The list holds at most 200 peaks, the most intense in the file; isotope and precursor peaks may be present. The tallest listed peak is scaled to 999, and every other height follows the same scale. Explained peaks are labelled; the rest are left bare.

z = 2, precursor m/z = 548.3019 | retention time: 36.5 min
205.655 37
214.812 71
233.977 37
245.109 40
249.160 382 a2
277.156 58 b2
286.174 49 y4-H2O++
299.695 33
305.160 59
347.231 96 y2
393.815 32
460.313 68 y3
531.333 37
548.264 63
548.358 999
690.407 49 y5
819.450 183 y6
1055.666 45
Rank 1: YIETELK[+72.0211]K (prob. 80%) / YIETELKK[+72.0211] (prob. 10%)
Protein match: Splicing factor C9orf78 (C9orf78, Q9NZ63)
Residues: 118-125
Protein's organism: Homo sapiens
Precursor neutral mass: 1094.589 Da

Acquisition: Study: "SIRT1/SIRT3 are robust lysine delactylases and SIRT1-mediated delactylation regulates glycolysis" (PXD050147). Origin (species): Homo sapiens. HepG2 cell lysates were digested in solution with trypsin. Peptides were enriched with pan anti-Kla or pan anti-Kac antibody beads in NETN buffer, eluted with 0.1% TFA, and analysed label-free on a Q Exactive HF. The sample: strain: HepG2; material: cells; health: hepatoblastoma; genotype: wild type; extract: lysine lactylation peptide enrichment (pan anti-Kla). Proteins were cut into peptides with trypsin. These are HCD spectra acquired on Q Exactive HF.